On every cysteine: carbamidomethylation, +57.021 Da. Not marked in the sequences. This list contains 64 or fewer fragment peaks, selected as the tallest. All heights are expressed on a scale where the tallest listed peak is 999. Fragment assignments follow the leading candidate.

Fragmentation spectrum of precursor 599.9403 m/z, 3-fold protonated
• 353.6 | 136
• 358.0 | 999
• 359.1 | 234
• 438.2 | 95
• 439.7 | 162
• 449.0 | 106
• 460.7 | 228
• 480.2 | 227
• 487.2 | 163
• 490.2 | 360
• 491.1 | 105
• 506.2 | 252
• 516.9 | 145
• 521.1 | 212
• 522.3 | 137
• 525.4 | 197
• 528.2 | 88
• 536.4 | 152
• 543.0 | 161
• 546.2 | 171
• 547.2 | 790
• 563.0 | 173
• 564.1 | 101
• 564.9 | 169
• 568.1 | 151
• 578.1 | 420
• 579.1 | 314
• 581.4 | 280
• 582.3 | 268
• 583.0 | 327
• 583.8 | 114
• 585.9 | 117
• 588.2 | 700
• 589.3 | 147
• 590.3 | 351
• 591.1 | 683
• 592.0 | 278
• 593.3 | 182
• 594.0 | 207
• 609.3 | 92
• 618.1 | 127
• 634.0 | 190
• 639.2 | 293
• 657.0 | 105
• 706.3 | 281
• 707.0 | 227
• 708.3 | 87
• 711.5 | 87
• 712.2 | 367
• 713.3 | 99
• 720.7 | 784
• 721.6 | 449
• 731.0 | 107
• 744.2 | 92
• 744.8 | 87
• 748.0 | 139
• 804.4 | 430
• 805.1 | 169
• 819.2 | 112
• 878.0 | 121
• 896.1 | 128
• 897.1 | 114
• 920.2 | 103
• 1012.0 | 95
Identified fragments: y4 358.0 | y5 +Y 521.1 | y6 +G 578.1 | y7 +Q 706.3 | y9^2 +GD 439.7 | y10^2 +T 490.2 | y12^2 +NA 583.0 | y13^2 +A 618.1 | b5 563.0 | b6 +A 634.0 | b8 +NA 819.2 | b9 +T 920.2 | b9^2 460.7 | b11^2 +GD 547.2 | b13^2 +QG 639.2 | b14^2 +Y 720.7 | prec-H2O^3 594.0 | y4 13C 359.1
What it could be:
- TAENFANATGDQGYPGGK | 99%
Formula: C76H112N22O29
Explained intensity: 40%
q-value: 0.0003
Measured neutral mass: 1796.799 Da
Residues the ladder does not order: T1-F5, N7-A8, G10-D11, P15-K18

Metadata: The digestion used trypsin. Fragment ions were generated by CID. Fragments were measured at unit resolution, so match them within 0.5 m/z.